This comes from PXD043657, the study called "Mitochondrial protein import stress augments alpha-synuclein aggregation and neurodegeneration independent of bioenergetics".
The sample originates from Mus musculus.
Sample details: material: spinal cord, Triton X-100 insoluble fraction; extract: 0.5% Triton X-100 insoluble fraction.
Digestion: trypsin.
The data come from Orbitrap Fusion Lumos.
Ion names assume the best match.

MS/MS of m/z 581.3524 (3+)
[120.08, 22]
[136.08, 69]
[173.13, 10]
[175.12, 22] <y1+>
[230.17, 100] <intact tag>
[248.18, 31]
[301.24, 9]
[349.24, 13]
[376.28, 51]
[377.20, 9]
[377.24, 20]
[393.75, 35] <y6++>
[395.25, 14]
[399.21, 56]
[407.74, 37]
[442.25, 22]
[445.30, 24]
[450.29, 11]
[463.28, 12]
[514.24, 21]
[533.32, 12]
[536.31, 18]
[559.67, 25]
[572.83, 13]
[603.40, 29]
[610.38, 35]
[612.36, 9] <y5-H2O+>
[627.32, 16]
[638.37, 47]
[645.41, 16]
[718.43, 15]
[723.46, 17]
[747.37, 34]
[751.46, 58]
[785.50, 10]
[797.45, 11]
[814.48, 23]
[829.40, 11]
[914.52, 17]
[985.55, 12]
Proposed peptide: (tmt)-LTVGWLGREAVRR (toss-up)